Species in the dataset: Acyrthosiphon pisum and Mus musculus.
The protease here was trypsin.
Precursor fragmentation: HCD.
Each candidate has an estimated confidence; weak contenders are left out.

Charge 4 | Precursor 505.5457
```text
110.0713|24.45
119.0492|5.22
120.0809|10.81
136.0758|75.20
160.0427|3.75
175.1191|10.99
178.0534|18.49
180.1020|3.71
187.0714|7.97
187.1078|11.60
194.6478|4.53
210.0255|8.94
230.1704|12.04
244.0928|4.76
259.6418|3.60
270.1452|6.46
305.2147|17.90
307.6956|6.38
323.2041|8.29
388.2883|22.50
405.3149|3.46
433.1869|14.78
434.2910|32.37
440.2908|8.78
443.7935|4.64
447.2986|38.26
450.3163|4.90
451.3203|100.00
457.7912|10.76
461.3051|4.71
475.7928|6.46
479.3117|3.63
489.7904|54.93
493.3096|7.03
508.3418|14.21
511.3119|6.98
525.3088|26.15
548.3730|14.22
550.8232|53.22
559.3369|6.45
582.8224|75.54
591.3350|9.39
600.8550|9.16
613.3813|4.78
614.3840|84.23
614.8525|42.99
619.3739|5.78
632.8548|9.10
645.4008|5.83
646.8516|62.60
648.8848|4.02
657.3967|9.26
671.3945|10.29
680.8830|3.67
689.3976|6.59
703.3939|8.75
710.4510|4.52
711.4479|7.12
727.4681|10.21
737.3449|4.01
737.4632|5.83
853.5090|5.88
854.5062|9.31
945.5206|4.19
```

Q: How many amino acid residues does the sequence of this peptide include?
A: Its length is 11 residues.

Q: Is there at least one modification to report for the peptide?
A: Yes. To report: oxidation on M2, a TMTpro tag on K5 and a TMTpro tag on K11.

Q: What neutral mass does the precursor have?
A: 2018.154 Da, obtained as 4 × (m/z − 1.00728).

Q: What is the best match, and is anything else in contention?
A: RM(ox)ELK(tmtpro)ADQLYK(tmtpro)
How sure: very strong

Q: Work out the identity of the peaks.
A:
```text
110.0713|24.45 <unknown>
119.0492|5.22 <unknown>
120.0809|10.81 <unknown>
136.0758|75.20 <imm Y>
160.0427|3.75 <unknown>
175.1191|10.99 <unknown>
178.0534|18.49 <unknown>
180.1020|3.71 <unknown>
187.0714|7.97 <AD internal>
187.1078|11.60 <unknown>
194.6478|4.53 <unknown>
210.0255|8.94 <unknown>
230.1704|12.04 <unknown>
244.0928|4.76 <DQ internal>
259.6418|3.60 <unknown>
270.1452|6.46 <unknown>
305.2147|17.90 <whole tag>
307.6956|6.38 <y2++>
323.2041|8.29 <unknown>
388.2883|22.50 <unknown>
405.3149|3.46 <unknown>
433.1869|14.78 <b3>
434.2910|32.37 <y1-NH3>
440.2908|8.78 <unknown>
443.7935|4.64 <unknown>
447.2986|38.26 <unknown>
450.3163|4.90 <unknown>
451.3203|100.00 <y1>
457.7912|10.76 <unknown>
461.3051|4.71 <unknown>
475.7928|6.46 <unknown>
479.3117|3.63 <unknown>
489.7904|54.93 <b5++>
493.3096|7.03 <unknown>
508.3418|14.21 <unknown>
511.3119|6.98 <unknown>
525.3088|26.15 <b6++>
548.3730|14.22 <unknown>
550.8232|53.22 <unknown>
559.3369|6.45 <unknown>
582.8224|75.54 <b7++>
591.3350|9.39 <unknown>
600.8550|9.16 <unknown>
613.3813|4.78 <unknown>
614.3840|84.23 <y2>
614.8525|42.99 <unknown>
619.3739|5.78 <K(tmtpro)AD internal>
632.8548|9.10 <unknown>
645.4008|5.83 <unknown>
646.8516|62.60 <b8++>
648.8848|4.02 <unknown>
657.3967|9.26 <unknown>
671.3945|10.29 <unknown>
680.8830|3.67 <unknown>
689.3976|6.59 <unknown>
703.3939|8.75 <b9++>
710.4510|4.52 <unknown>
711.4479|7.12 <unknown>
727.4681|10.21 <y3>
737.3449|4.01 <unknown>
737.4632|5.83 <unknown>
853.5090|5.88 <unknown>
854.5062|9.31 <unknown>
945.5206|4.19 <unknown>
```